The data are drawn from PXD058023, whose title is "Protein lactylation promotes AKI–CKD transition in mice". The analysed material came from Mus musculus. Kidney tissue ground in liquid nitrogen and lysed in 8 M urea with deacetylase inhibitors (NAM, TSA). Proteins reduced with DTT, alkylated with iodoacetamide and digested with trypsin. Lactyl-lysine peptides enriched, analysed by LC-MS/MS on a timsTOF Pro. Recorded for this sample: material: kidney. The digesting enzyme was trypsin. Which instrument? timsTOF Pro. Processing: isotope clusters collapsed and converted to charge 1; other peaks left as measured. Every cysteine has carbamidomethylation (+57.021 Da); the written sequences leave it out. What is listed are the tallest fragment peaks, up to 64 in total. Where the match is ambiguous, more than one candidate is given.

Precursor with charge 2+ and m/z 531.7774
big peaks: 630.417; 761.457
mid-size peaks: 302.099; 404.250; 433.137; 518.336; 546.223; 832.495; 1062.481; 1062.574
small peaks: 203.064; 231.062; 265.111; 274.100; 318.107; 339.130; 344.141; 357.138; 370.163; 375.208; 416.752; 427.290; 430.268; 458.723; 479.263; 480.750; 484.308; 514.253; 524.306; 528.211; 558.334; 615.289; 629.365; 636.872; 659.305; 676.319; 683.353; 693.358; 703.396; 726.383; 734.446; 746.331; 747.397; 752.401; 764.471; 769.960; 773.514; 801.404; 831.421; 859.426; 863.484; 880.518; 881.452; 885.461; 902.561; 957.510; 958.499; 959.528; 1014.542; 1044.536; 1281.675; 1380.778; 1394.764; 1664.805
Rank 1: DDAMLLK[+72.0211]GK
ID confidence: more likely than not, 65%
Other contenders: DDAMLLKGK[+72.0211] [less likely, 25%]
Same sequence; the site is what is uncertain.
Source protein: 60 kDa heat shock protein, mitochondrial (Hspd1, P63038)
Position in protein: 353-361
Marked peaks (top candidate): 404.250 = y3, 630.417 = y5, 761.457 = y6, 832.495 = y7, 416.752 = y7(2+), 231.062 = b2, 302.099 = b3, 433.137 = b4, 546.223 = b5, 659.305 = b6, 859.426 = b7, 458.723 = b8(2+), 528.211 = b5-H2O, 203.064 = a2, 274.100 = a3, 831.421 = a7, 427.290 = int(LLK[+72.0211]), 558.334 = int(MLLK[+72.0211])